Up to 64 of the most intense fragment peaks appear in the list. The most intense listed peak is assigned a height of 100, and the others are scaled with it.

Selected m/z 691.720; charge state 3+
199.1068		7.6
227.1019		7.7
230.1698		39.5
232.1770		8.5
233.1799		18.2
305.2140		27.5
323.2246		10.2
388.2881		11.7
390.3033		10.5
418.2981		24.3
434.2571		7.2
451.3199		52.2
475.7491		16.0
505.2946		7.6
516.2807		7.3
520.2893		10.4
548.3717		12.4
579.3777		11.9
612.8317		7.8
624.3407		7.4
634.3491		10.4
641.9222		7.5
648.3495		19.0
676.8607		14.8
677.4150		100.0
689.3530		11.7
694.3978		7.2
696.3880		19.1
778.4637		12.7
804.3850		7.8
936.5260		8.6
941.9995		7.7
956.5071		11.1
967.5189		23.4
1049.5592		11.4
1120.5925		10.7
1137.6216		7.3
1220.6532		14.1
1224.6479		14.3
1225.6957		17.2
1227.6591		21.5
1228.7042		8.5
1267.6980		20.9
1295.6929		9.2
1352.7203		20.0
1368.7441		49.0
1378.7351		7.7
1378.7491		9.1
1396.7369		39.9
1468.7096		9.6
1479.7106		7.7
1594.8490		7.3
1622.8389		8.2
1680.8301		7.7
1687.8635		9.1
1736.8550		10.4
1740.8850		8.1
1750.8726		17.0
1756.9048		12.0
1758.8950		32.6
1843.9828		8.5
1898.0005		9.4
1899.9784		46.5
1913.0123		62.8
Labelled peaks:
451.3199  y1 +K[TMTpro]
677.4150  y3 +PE
778.4637  y4 +T
936.5260  y6 +SA
418.2981  b1 +[TMTpro]-L
696.3880  b3 +YD
967.5189  b5 +RD
1137.6216  b7 +VA
1224.6479  b8 +S
612.8317  b8 2+
1295.6929  b9 +A
648.3495  b9 2+
1396.7369  b10 +T
1622.8389  b12 +PE
475.7491  b5-NH3 2+
1049.5592  b6-NH3
1120.5925  b7-NH3
1378.7351  b10-H2O
390.3033  a1
1267.6980  a9
1368.7441  a10
1594.8490  a12
305.2140  tag ion
Interpretation: [TMTpro]-LYDRDVASATPEK[TMTpro]
Probability correct: 0.99
Could also be: -
PTMs: a TMTpro tag on the N-terminus and a TMTpro tag on K13
Elemental formula: C79[13C]14H151N19[15N]4O29
Intensity explained: 47%
From protein: Polymerase delta-interacting protein 2 (Poldip2, Q91VA6)
Location: 102-114
Order not shown by the fragments: Y2-D3, R4-D5, V6-A7, P11-E12

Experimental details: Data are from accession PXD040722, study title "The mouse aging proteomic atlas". Taxonomy: Mus musculus. Experimental condition: strain: C57BL/6J; genotype: wild type; mixed in run: ages 6, 15, 24 and 30 months. The peptides result from digestion with trypsin. The instrument in this experiment was Orbitrap Fusion Lumos.